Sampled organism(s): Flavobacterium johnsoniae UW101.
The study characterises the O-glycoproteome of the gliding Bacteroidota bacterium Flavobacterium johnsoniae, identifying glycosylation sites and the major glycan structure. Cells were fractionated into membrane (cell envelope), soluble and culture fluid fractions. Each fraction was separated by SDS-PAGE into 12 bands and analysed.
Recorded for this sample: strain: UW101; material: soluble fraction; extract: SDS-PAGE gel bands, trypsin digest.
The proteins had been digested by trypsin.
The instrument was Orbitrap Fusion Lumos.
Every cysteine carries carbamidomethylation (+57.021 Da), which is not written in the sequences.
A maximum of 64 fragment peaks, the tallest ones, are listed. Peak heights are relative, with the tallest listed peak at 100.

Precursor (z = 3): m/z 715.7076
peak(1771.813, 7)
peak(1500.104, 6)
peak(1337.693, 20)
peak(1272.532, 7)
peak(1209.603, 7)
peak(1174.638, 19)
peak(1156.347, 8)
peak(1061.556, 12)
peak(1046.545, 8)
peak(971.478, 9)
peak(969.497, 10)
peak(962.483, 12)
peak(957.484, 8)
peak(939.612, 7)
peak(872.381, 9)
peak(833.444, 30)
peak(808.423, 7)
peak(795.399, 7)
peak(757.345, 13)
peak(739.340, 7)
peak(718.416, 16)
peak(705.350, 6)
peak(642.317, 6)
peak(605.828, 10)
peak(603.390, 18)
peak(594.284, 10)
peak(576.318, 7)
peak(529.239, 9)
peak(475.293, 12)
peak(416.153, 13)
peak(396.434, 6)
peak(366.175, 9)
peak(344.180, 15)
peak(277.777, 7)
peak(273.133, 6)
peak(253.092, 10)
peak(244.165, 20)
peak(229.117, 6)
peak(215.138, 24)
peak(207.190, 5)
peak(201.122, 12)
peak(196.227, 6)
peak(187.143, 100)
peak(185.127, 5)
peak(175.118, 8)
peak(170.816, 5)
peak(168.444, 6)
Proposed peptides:
#1 TIEVIDHYIVEN[Deamidated]DKTARK (99%)
Modified residues: deamidation on N12; Molecular formula: C94H153N25O32; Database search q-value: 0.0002; Protein's organism: Flavobacterium johnsoniae; Observed mass: 2144.101 Da; Order taken from the database: T1-I2, V4-I5, D6-H7, T15-K18
Peak assignments: a2 at 187.143; y7 at 833.444; b2 at 215.138; y11 at 1337.693; y10 at 1174.638; y5 at 603.390; y6 at 718.416; b3 at 344.180; internal DHY at 416.153; y9 at 1061.556; y8 at 962.483; internal EV-CO at 201.122; y4 at 475.293; internal DH at 253.092; b8 at 971.478; internal IDHY at 529.239; internal IDH at 366.175; y16-NH3++ at 957.484; y13++ at 795.399; b7 at 808.423; b12-H2O++ at 705.350; internal EV at 229.117